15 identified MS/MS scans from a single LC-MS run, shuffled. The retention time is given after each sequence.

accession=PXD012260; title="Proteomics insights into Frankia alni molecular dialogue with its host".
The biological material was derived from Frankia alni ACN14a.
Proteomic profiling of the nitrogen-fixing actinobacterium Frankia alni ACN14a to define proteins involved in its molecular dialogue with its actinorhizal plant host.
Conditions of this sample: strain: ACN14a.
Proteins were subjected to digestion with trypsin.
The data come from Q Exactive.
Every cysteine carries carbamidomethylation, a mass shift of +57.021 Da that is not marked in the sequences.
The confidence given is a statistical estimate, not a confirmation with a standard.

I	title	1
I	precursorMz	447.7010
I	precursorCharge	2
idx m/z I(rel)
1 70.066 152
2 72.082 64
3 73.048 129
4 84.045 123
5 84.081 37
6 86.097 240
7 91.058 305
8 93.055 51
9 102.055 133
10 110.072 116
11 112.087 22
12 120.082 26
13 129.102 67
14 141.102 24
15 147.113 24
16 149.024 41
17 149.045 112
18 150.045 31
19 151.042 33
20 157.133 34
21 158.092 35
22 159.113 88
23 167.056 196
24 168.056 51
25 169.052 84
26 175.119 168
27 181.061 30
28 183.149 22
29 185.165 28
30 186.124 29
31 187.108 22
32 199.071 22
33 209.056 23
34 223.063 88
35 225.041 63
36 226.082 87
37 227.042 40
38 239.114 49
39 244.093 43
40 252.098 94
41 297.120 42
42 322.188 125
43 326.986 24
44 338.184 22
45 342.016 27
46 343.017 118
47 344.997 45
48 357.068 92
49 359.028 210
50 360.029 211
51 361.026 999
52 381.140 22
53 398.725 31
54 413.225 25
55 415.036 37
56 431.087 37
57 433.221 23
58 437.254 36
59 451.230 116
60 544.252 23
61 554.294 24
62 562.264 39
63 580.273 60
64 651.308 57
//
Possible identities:
- ENAEEFR (0.99)
Annotated peaks: 84.05 (imm(E-18)), 102.06 (a1), 112.09 (imm(R-17)), 120.08 (imm(F)), 158.09 (y1-17), 175.12 (y1), 226.08 (b2-18), 244.09 (b2), 297.12 (b3-18), 322.19 (y2), 433.22 (y3-18), 451.23 (y3), 562.26 (y4-18), 580.27 (y4), 651.31 (y5)
Eluted at 17.1 min

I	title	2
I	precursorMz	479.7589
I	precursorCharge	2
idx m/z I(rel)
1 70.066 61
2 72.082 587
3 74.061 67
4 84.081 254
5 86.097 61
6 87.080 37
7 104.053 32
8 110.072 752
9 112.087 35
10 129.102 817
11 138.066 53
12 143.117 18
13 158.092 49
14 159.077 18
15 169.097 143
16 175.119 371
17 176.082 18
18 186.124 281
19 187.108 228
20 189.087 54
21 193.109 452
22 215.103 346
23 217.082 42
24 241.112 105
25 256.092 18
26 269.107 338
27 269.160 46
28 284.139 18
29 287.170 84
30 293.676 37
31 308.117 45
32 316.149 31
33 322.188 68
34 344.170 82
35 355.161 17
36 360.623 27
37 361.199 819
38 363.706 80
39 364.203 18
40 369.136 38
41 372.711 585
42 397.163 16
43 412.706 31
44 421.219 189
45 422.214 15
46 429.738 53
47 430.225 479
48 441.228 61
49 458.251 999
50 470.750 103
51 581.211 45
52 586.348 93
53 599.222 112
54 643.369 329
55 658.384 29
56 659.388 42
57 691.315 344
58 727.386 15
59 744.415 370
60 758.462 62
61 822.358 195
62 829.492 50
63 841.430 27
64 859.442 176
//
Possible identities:
- VDTGKPWR (0.99)
Annotated peaks: 70.07 (imm(P)), 72.08 (imm(V)), 74.06 (imm(T)), 84.08 (imm(K-17)), 112.09 (imm(R-17)), 158.09 (y1-17), 159.08 (internal TG), 175.12 (y1), 186.12 (internal GK), 187.11 (a2), 189.09 (internal DT-28), 215.10 (b2), 217.08 (internal DT), 269.16 (internal TGK-18), 284.14 (internal PW), 287.17 (internal TGK), 293.68 (y4(2+)), 316.15 (b3), 322.19 (y5(2+)), 344.17 (y2-17), 355.16 (b4-18), 361.20 (y2), 363.71 (y6-18(2+)), 372.71 (y6(2+)), 421.22 (y7-18(2+)), 430.23 (y7(2+)), 441.23 (y3-17), 458.25 (y3), 470.75 (precursor-18(2+)), 586.35 (y4), 643.37 (y5), 727.39 (y6-17), 744.42 (y6), 841.43 (y7-18), 859.44 (y7)
Eluted at 17.1 min

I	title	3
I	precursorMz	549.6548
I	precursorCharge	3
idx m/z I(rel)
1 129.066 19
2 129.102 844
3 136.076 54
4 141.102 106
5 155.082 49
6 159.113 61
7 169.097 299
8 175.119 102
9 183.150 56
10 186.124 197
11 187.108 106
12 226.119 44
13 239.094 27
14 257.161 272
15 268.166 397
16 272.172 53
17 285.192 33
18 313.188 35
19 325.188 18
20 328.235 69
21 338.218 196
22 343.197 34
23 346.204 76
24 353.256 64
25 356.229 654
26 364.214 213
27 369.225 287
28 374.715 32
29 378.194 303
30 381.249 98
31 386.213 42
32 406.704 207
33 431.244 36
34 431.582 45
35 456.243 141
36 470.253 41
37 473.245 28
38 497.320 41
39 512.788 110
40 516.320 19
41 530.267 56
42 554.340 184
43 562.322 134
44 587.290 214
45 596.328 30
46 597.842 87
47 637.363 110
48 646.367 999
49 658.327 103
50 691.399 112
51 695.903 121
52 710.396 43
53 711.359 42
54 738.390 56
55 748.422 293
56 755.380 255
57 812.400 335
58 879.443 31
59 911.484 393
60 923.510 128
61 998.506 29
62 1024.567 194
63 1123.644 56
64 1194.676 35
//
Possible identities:
- AGKVPAVLYGHGKPPR (0.99)
Annotated peaks: 129.07 (b2), 136.08 (imm(Y)), 141.10 (internal PA-28), 169.10 (internal PA), 175.12 (y1), 186.12 (internal GK), 257.16 (b3), 268.17 (internal VPA), 272.17 (y2), 285.19 (internal GKV), 328.24 (a4), 338.22 (b4-18), 346.20 (y6(2+)), 356.23 (b4), 369.23 (y3), 374.72 (y7(2+)), 381.25 (internal PAVL), 456.24 (y8(2+)), 497.32 (y4), 512.79 (y9(2+)), 554.34 (y5), 562.32 (y10(2+)), 597.84 (y11(2+)), 646.37 (y12(2+)), 691.40 (y6), 695.90 (y13(2+)), 748.42 (y7), 911.48 (y8), 1024.57 (y9), 1123.64 (y10), 1194.68 (y11)
Eluted at 19.2 min

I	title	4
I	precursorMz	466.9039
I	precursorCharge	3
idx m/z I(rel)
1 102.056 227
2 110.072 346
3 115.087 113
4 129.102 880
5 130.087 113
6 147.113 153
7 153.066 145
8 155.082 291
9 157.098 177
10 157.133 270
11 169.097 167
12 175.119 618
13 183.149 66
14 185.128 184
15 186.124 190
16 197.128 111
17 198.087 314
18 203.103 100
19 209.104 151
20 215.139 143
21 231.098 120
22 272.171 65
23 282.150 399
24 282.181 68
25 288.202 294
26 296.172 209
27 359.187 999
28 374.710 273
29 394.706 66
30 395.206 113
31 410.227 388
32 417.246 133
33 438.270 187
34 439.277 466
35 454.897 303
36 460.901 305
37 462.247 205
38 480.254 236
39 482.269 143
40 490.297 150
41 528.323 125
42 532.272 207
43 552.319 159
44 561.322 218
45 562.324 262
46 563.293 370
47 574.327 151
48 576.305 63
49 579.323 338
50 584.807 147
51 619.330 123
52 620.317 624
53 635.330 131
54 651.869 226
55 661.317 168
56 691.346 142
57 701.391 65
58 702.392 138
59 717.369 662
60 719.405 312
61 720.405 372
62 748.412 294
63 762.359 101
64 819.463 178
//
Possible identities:
- ETLRHTEDELR (0.99)
Annotated peaks: 102.06 (a1), 110.07 (imm(H)), 175.12 (y1), 203.10 (a2), 231.10 (b2), 288.20 (y2), 417.25 (y3), 460.90 (precursor-18(3+)), 482.27 (b4-18), 532.27 (y4), 584.81 (y9(2+)), 619.33 (b5-18), 620.32 (b5-17), 635.33 (y10(2+)), 661.32 (y5), 762.36 (y6)
Apparently also in the isolation window: HAGLTVVGTASAGKK (3+, m/z 466.27): 147.11 (y1), 209.10 (b2), 480.25 (b5), 490.30 (y5), 579.32 (b6), 719.41 (y8)
Eluted at 16.0 min

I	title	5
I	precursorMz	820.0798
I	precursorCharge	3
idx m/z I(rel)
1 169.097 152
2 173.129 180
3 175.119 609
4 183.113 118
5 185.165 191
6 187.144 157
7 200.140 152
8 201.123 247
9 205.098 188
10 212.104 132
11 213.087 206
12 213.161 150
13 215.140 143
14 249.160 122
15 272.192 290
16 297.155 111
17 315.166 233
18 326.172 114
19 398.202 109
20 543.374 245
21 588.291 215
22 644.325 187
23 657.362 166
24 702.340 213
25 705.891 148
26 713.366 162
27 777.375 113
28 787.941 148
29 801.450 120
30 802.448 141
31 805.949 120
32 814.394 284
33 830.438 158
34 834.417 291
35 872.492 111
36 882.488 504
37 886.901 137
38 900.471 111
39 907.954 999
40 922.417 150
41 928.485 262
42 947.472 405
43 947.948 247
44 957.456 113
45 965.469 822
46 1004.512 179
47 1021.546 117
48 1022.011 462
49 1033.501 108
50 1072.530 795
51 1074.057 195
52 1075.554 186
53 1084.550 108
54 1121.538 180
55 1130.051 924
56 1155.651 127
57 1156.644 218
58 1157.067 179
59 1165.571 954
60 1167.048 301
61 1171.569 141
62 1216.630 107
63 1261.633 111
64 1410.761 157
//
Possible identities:
- KADTLDFNQFWAAYEDLVRR (0.99)
Annotated peaks: 175.12 (y1), 183.11 (b2-17), 185.17 (internal LV-28), 187.14 (internal TL-28), 200.14 (b2), 213.16 (internal LV), 215.14 (internal TL), 272.19 (y4(2+)), 297.16 (b3-18), 315.17 (b3), 398.20 (b4-18), 543.37 (y4), 644.33 (b6), 713.37 (y11(2+)), 777.38 (y19(3+)), 814.39 (precursor-17(3+)), 834.42 (y13(2+)), 907.95 (y14(2+)), 965.47 (y15(2+)), 1004.51 (y8-17), 1021.55 (y8), 1022.01 (y16(2+)), 1033.50 (b9), 1072.53 (y17(2+)), 1075.55 (y9-17), 1121.54 (y18-17(2+)), 1130.05 (y18(2+)), 1157.07 (y19-17(2+)), 1165.57 (y19(2+)), 1261.63 (y10-17)
Eluted at 58.0 min

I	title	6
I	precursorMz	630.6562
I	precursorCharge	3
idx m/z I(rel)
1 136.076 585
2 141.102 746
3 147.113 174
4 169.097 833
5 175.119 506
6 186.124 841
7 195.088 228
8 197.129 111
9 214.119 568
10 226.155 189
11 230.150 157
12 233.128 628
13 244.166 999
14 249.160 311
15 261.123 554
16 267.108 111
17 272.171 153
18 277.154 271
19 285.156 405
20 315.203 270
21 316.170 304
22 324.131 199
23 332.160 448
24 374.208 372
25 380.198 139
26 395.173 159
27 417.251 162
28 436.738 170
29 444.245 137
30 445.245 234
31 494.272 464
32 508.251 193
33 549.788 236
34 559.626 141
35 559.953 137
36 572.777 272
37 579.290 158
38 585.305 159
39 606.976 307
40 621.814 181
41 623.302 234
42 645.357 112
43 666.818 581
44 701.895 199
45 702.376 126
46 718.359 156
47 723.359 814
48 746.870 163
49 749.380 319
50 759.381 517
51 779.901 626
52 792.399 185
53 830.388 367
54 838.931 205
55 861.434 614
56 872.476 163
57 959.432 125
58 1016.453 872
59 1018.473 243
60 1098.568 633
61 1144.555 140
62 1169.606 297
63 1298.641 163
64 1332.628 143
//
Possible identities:
- NVALGHEAPELGAHGYVR (0.99)
Annotated peaks: 136.08 (imm(Y)), 175.12 (y1), 186.12 (a2), 214.12 (b2), 285.16 (b3), 316.17 (y5(2+)), 324.13 (internal GHE), 380.20 (y7(2+)), 436.74 (y8(2+)), 494.27 (y4), 549.79 (y10(2+)), 559.63 (y16(3+)), 585.31 (y11(2+)), 621.81 (b13-17(2+)), 702.38 (y6), 718.36 (y13(2+)), 746.87 (y14(2+)), 759.38 (y7), 792.40 (b8), 838.93 (y16(2+)), 872.48 (y8), 1098.57 (y10), 1169.61 (y11), 1298.64 (y12)
Apparently also in the isolation window: APYLLSTKGEAEGEEAPK (3+, m/z 630.66): 147.11 (y1), 169.10 (b2), 244.17 (y2), 315.20 (y3), 332.16 (b3), 444.25 (y4), 445.25 (b4), 645.36 (b6), 830.39 (y8), 959.43 (y9), 1016.45 (y10), 1144.56 (y11), 1332.63 (y13)
Eluted at 30.4 min

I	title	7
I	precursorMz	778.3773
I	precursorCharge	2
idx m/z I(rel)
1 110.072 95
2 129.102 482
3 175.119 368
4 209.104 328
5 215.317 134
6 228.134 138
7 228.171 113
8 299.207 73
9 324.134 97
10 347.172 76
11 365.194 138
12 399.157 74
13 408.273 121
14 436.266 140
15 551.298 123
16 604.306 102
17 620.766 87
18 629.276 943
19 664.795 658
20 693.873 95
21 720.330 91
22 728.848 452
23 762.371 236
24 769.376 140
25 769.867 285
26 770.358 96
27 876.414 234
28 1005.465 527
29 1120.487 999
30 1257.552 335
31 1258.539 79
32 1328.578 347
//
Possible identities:
- VKAHDENGTTGVGDR (0.99)
Annotated peaks: 110.07 (imm(H)), 175.12 (y1), 209.10 (internal AH), 228.17 (b2), 299.21 (b3), 347.17 (y3), 408.27 (a4), 436.27 (b4), 551.30 (b5), 604.31 (y6), 620.77 (y12-17(2+)), 629.28 (y12(2+)), 664.80 (y13(2+)), 720.33 (y14-17(2+)), 728.85 (y14(2+)), 762.37 (y8), 769.38 (precursor-18(2+)), 769.87 (precursor-17(2+)), 876.41 (y9), 1005.47 (y10), 1120.49 (y11), 1257.55 (y12), 1328.58 (y13)
Eluted at 5.2 min

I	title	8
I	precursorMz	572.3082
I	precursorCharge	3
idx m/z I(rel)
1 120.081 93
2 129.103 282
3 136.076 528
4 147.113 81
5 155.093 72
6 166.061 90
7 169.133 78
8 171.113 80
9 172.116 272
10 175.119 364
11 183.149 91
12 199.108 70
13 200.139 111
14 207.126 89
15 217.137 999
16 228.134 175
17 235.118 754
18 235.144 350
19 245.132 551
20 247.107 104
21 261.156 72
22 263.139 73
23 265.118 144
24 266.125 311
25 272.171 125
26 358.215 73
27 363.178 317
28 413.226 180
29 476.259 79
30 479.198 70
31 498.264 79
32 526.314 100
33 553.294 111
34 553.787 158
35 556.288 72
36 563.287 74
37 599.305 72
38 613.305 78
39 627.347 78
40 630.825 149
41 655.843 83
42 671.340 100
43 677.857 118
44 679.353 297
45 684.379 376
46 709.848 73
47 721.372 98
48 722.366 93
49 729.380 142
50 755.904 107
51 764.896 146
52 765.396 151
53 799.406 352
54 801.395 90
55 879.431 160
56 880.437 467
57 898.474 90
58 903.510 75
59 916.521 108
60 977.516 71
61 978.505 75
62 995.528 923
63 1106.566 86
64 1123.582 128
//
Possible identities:
- MLLPHQPVDGTLTHR (0.99)
Annotated peaks: 175.12 (y1), 207.13 (internal PH-28), 217.14 (a2), 235.12 (internal PH), 245.13 (b2), 266.13 (internal HQ), 358.22 (b3), 363.18 (internal PHQ), 413.23 (y3), 476.26 (internal LPHQ), 498.26 (y9(2+)), 526.31 (y4), 553.29 (y10-18(2+)), 553.79 (y10-17(2+)), 630.83 (y11(2+)), 679.35 (y12(2+)), 684.38 (y6), 799.41 (y7), 898.47 (y8), 977.52 (y9-18), 978.51 (y9-17), 995.53 (y9), 1106.57 (y10-17), 1123.58 (y10)
Eluted at 32.5 min

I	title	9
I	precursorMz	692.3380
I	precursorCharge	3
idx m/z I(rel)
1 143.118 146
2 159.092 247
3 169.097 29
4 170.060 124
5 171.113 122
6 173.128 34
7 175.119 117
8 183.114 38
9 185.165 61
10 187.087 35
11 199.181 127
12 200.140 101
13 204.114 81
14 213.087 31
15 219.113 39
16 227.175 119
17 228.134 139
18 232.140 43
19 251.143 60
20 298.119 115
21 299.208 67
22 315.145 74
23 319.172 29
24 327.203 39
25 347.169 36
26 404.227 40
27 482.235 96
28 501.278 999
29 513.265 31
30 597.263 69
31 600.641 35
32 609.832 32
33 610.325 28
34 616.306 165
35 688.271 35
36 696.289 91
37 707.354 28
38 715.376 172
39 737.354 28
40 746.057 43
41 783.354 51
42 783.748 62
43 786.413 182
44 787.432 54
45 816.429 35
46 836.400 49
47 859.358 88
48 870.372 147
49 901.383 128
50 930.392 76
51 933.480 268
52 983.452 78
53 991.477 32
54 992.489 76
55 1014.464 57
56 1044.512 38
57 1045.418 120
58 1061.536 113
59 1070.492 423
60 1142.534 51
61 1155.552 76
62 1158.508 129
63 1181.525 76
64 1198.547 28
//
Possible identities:
- AVGVDAGGCNIQFAVDPATGR (0.99)
Annotated peaks: 143.12 (a2), 169.10 (internal PA), 171.11 (b2), 175.12 (y1), 200.14 (a3), 213.09 (internal DP), 219.11 (internal FA), 228.13 (b3), 232.14 (y2), 251.14 (y5(2+)), 299.21 (a4), 327.20 (b4), 404.23 (y4), 501.28 (y5), 513.27 (b6), 616.31 (y6), 715.38 (y7), 786.41 (y8), 901.38 (b10), 933.48 (y9), 1014.46 (b11), 1044.51 (y10-17), 1061.54 (y10), 1142.53 (b12)
Apparently also in the isolation window: LLLDAYGYEGDR (2+, m/z 692.84): 227.18 (b2), 347.17 (y3), 859.36 (y7), 930.39 (y8), 1045.42 (y9), 1158.51 (y10)
Eluted at 49.9 min

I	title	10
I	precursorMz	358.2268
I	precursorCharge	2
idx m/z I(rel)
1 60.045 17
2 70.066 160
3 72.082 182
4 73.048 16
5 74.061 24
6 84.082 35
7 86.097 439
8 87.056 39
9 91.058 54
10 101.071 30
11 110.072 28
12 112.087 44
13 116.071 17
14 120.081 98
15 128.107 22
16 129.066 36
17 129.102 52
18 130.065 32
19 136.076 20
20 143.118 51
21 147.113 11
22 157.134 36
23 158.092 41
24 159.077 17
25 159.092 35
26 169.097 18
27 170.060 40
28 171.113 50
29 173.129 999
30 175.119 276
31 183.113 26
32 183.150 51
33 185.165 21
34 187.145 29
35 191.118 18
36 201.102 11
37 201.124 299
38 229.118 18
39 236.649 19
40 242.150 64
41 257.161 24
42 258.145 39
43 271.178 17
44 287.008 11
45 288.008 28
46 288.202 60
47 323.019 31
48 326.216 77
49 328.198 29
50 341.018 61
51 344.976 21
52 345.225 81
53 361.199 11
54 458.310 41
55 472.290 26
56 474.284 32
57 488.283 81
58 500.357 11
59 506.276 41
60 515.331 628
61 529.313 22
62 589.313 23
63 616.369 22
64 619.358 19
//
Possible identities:
- SLGLAVR (0.95)
Annotated peaks: 60.05 (a1), 72.08 (imm(V)), 86.10 (imm(L/I)), 112.09 (imm(R-17)), 143.12 (internal LG-28), 158.09 (y1-17), 171.11 (internal LG), 173.13 (a2), 175.12 (y1), 183.11 (b2-18), 201.12 (b2), 242.15 (internal GLA), 257.16 (y2-17), 258.15 (b3), 328.20 (y3-17), 345.23 (y3), 458.31 (y4), 515.33 (y5)
Eluted at 31.2 min

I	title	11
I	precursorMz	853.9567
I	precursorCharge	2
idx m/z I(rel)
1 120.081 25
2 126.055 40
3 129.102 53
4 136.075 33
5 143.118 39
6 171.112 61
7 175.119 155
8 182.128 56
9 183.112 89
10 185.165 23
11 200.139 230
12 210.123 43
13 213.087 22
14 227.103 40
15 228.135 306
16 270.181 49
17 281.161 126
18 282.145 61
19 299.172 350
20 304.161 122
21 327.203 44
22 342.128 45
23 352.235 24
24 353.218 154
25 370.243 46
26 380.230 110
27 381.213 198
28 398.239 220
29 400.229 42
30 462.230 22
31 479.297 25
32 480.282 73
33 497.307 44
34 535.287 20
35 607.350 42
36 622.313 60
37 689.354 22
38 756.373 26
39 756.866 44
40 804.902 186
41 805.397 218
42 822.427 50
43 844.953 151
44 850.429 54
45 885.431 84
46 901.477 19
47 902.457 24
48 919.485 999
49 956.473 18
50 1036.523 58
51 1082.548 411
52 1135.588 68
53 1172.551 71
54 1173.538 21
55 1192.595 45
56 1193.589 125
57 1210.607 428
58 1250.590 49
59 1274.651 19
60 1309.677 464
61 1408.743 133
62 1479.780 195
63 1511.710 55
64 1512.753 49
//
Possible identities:
- QVAVVQYPSLSSSSVR (0.99)
Annotated peaks: 136.08 (imm(Y)), 143.12 (internal VA-28), 171.11 (internal VA), 175.12 (y1), 200.14 (a2), 210.12 (b2-18), 228.14 (b2), 270.18 (internal VAV), 281.16 (b3-18), 282.15 (b3-17), 299.17 (b3), 327.20 (internal VVQ), 370.24 (a4), 380.23 (b4-18), 381.21 (b4-17), 398.24 (b4), 479.30 (b5-18), 480.28 (b5-17), 497.31 (b5), 535.29 (y5), 622.31 (y6), 822.43 (y8), 844.95 (precursor-18(2+)), 901.48 (y9-18), 902.46 (y9-17), 919.49 (y9), 1082.55 (y10), 1192.60 (y11-18), 1193.59 (y11-17), 1210.61 (y11), 1309.68 (y12), 1408.74 (y13), 1479.78 (y14)
Eluted at 43.1 min

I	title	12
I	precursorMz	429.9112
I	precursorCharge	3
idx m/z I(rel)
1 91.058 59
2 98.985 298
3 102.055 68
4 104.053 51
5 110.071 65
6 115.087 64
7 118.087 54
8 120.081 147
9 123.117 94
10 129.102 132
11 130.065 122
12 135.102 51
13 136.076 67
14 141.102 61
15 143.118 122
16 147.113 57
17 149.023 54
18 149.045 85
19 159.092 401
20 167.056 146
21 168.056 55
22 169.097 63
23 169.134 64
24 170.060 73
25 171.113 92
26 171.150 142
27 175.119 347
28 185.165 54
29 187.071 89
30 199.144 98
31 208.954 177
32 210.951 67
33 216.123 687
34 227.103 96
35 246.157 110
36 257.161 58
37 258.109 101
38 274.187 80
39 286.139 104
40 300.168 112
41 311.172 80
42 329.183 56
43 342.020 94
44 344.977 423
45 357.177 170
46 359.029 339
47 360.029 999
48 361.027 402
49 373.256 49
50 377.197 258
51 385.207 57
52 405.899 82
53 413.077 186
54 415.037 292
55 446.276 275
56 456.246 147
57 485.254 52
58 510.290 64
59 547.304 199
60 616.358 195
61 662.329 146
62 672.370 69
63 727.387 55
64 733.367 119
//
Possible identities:
- KFAVPEWGVVR (0.99)
Annotated peaks: 102.06 (imm(E)), 120.08 (imm(F)), 159.09 (imm(W)), 175.12 (y1), 257.16 (y2-17), 274.19 (y2), 300.17 (y5-17(2+)), 373.26 (y3), 446.28 (b4), 616.36 (y5), 672.37 (b6), 727.39 (y6-18)
Apparently also in the isolation window: VVADAVADGLMAR (3+, m/z 429.90): 199.14 (b2), 246.16 (y2), 377.20 (y3), 385.21 (b4), 456.25 (b5), 547.30 (y5), 662.33 (y6), 733.37 (y7)
Eluted at 45.0 min

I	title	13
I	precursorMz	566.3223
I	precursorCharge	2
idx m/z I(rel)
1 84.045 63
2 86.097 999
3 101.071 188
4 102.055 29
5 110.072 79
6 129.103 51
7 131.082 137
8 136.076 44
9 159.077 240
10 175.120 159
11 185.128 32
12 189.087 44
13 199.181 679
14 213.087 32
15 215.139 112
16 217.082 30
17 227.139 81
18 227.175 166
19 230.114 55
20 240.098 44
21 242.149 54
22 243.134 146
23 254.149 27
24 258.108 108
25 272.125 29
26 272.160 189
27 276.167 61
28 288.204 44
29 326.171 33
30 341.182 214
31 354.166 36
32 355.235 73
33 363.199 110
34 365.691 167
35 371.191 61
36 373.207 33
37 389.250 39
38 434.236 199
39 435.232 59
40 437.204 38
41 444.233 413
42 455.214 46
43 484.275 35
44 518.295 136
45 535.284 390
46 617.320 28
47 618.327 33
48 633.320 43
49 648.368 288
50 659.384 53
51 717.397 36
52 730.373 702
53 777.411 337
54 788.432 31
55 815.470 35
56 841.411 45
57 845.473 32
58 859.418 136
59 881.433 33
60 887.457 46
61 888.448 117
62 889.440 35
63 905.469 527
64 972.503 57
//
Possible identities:
- LIQELTASTR (0.99)
Annotated peaks: 84.05 (imm(E-18)), 86.10 (imm(L/I)), 101.07 (imm(Q)), 102.06 (imm(E)), 131.08 (internal AS-28), 159.08 (internal AS), 175.12 (y1), 189.09 (internal ST), 199.18 (a2), 215.14 (internal LT), 227.18 (b2), 230.11 (internal QE-28), 240.10 (internal QE-18), 242.15 (internal IQ), 243.13 (internal EL), 258.11 (internal QE), 276.17 (y2), 355.24 (b3), 363.20 (y3), 371.19 (internal IQE), 373.21 (internal LTAS), 434.24 (y4), 444.23 (y8-18(2+)), 484.28 (b4), 535.28 (y5), 648.37 (y6), 777.41 (y7), 887.46 (y8-18), 888.45 (y8-17), 905.47 (y8)
Eluted at 33.9 min

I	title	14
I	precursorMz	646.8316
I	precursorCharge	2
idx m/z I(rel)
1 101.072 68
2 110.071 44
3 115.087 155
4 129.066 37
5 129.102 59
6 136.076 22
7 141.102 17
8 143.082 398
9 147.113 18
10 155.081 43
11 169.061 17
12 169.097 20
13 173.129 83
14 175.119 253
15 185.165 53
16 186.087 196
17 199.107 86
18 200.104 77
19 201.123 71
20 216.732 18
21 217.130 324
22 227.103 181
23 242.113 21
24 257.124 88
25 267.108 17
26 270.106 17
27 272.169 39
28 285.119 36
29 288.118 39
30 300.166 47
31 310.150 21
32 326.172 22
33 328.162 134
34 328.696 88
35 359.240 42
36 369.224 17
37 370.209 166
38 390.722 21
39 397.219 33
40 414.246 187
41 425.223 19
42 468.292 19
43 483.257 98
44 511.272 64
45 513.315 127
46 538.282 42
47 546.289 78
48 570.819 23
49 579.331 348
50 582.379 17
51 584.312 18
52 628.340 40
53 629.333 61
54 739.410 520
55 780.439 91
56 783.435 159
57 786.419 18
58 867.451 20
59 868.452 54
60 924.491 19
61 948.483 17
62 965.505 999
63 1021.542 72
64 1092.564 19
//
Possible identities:
- AAGQPEPEVPAAR (0.99)
Annotated peaks: 101.07 (imm(Q)), 115.09 (a2), 129.07 (internal AG), 141.10 (internal PA-28), 143.08 (b2), 169.10 (internal PA), 175.12 (y1), 186.09 (internal GQ), 199.11 (internal PE-28), 200.10 (b3), 227.10 (internal PE), 257.12 (internal AGQ), 300.17 (y3-17), 310.15 (b4-18), 326.17 (internal PEV), 328.16 (b4), 370.21 (y7(2+)), 397.22 (y4-17), 414.25 (y4), 483.26 (y9(2+)), 513.32 (y5), 538.28 (y10-18(2+)), 739.41 (y7), 868.45 (y8), 948.48 (y9-17), 965.51 (y9)
Eluted at 23.9 min

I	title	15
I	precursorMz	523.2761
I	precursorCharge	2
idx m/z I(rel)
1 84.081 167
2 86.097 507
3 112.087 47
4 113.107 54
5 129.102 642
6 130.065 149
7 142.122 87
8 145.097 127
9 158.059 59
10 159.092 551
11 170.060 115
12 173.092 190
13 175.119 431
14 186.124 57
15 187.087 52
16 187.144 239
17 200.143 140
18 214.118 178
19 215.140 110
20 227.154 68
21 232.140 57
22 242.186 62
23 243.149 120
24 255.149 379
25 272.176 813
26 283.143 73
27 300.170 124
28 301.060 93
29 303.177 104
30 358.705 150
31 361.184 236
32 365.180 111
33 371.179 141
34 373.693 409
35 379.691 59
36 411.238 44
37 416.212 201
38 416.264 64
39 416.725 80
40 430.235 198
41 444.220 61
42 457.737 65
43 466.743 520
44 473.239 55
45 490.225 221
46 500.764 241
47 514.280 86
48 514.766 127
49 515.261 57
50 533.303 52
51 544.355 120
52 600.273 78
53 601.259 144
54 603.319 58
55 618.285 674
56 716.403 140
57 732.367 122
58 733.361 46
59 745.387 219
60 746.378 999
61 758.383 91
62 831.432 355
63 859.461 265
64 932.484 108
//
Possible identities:
- WLKQEGER (0.99)
Annotated peaks: 84.08 (imm(K-17)), 86.10 (imm(L/I)), 112.09 (imm(R-17)), 159.09 (imm(W)), 175.12 (y1), 242.19 (internal LK), 272.18 (a2), 300.17 (b2), 361.18 (y3), 365.18 (y6-17(2+)), 373.69 (y6(2+)), 411.24 (b3-17), 430.24 (y7(2+)), 490.23 (y4), 514.77 (precursor-17(2+)), 600.27 (y5-18), 601.26 (y5-17), 618.29 (y5), 746.38 (y6), 859.46 (y7)
Apparently also in the isolation window: ITDGDKLAGR (2+, m/z 523.29): 215.14 (b2), 232.14 (y2), 303.18 (y3), 416.26 (y4), 544.36 (y5), 716.40 (y7), 831.43 (y8), 932.48 (y9)
Eluted at 13.9 min